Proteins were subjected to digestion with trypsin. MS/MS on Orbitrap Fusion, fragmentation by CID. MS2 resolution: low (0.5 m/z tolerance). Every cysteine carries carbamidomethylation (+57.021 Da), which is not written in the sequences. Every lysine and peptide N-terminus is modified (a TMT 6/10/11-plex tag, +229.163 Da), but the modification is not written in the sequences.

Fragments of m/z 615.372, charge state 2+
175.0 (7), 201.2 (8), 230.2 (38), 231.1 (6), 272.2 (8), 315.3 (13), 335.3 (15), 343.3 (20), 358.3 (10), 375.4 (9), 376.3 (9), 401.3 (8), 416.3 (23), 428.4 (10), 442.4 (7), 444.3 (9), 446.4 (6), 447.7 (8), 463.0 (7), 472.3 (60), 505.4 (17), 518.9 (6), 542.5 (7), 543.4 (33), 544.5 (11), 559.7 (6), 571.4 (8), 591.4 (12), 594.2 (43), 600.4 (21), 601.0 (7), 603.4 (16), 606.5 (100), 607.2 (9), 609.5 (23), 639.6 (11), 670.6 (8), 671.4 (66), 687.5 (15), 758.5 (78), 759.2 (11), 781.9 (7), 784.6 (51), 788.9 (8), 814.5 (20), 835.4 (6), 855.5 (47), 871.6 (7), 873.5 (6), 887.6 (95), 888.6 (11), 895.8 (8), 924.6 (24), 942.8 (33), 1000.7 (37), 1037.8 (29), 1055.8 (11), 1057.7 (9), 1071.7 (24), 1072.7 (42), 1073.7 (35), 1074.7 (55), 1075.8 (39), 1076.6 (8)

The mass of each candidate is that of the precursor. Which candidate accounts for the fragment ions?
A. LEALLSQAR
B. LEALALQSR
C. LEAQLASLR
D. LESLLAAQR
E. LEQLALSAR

Choice C (LEAQLASLR). How many b and y ions match? 10 for A, 9 for B, 16 for C, 9 for D and 11 for E.

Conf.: near certain
Peak annotations: 315.3: a1; 335.3: y6-18^2; 343.3: b1; 358.3: y3-17; 375.4: y3; 444.3: a2; 446.4: y4; 472.3: b2; 542.5: y5-17; 543.4: b3; 544.5: b3 iso1; 606.5: parent-18^2; 671.4: b4; 687.5: y6; 758.5: y7; 784.6: b5; 855.5: b6; 887.6: y8; 888.6: y8 iso1; 924.6: b7-18; 1037.8: b8-18; 1055.8: b8